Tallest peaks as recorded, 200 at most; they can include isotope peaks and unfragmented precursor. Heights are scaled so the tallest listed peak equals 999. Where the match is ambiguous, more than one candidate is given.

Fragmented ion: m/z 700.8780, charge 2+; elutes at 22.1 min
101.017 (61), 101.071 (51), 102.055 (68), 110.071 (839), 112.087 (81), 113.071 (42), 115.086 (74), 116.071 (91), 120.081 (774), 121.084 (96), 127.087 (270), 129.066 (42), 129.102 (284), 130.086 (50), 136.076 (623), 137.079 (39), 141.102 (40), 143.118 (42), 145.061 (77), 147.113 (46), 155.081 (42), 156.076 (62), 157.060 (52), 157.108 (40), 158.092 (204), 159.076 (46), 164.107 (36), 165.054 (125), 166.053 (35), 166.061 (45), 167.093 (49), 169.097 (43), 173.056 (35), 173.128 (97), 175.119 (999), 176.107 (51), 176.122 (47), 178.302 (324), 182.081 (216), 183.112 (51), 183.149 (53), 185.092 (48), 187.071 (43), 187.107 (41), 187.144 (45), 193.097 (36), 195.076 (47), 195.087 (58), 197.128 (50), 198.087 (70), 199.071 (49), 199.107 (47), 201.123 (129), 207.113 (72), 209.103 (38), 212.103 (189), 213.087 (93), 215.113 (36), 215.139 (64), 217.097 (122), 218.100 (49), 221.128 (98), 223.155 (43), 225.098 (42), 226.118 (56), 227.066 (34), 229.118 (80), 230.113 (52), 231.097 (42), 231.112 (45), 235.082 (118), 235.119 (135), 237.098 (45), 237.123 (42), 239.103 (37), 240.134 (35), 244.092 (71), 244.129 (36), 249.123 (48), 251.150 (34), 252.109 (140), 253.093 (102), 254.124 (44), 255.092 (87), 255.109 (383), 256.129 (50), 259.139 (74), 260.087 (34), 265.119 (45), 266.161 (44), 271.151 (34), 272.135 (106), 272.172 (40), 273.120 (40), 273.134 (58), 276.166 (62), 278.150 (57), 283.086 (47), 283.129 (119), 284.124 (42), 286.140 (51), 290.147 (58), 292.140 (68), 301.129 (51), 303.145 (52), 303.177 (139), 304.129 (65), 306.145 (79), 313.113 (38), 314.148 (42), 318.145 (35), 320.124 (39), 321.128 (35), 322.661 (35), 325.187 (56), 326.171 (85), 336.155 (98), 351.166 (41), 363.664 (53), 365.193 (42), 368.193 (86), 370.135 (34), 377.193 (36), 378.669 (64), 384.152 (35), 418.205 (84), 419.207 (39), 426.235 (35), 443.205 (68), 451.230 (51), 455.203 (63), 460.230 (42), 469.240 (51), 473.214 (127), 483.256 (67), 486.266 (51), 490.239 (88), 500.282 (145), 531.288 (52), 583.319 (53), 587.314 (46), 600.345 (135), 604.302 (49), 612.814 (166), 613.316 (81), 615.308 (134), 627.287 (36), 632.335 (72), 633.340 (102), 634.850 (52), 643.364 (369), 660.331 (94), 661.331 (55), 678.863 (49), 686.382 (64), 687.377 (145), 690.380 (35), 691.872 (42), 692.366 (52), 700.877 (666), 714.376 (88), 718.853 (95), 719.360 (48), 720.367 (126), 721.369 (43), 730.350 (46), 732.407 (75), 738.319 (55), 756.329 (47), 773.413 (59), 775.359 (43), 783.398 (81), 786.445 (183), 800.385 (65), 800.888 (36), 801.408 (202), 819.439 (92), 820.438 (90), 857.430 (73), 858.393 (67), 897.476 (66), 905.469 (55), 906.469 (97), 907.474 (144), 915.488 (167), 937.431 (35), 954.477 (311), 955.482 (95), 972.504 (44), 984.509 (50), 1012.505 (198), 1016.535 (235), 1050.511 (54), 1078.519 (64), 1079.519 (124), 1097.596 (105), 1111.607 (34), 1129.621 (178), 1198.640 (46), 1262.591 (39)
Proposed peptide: DRLTEVSPNLTR (confidence 99%)
PTMs: none
Molecular formula: C58H101N19O21
Monoisotopic mass: 1399.7419 Da
Precursor mass error: -0.4 ppm
Matched intensity: 31%
Protein: NADH-ubiquinone oxidoreductase 75 kDa subunit, mitochondrial (O3P69_002825, A0AAW0UQ39)
Residues: 636-647
Protein's organism: Scylla paramamosain
Ion assignments:
| m/z | ion |
|---|---|
| 175.119 | y1 |
| 276.166 | y2 |
| 600.345 | y5 |
| 687.377 | y6 |
| 786.445 | y7 |
| 915.488 | y8 |
| 1016.535 | y9 |
| 1129.621 | y10 |
| 643.364 | y11++ |
| 272.135 | b2 |
| 486.266 | b4 |
| 615.308 | b5 |
| 714.376 | b6 |
| 801.408 | b7 |
| 1012.505 | b9 |
| 157.108 | y1-H2O |
| 158.092 | y1-NH3 |
| 259.139 | y2-NH3 |
| 583.319 | y5-NH3 |
| 897.476 | y8-H2O |
| 1111.607 | y10-H2O |
| 634.850 | y11-NH3++ |
| 254.124 | b2-H2O |
| 255.109 | b2-NH3 |
| 368.193 | b3-NH3 |
| 469.240 | b4-NH3 |
| 783.398 | b7-H2O |
| 587.314 | a5 |
| 686.382 | a6 |
| 773.413 | a7 |
| 984.509 | a9 |
| 691.872 | prec-H2O++ |
| 692.366 | prec-NH3++ |
| 700.877 | prec++ |
| 325.187 | int(PNL) |
| 426.235 | int(PNLT) |
| 500.282 | int(RLTE) |
| 102.055 | Imm-E |
| 112.087 | Imm-R-NH3 |
| 176.122 | y1 13C |

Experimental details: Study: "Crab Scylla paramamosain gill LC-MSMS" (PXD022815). Source species: Scylla paramamosain. Proteins were subjected to digestion with trypsin. Acquisition: HCD on Orbitrap Fusion Lumos.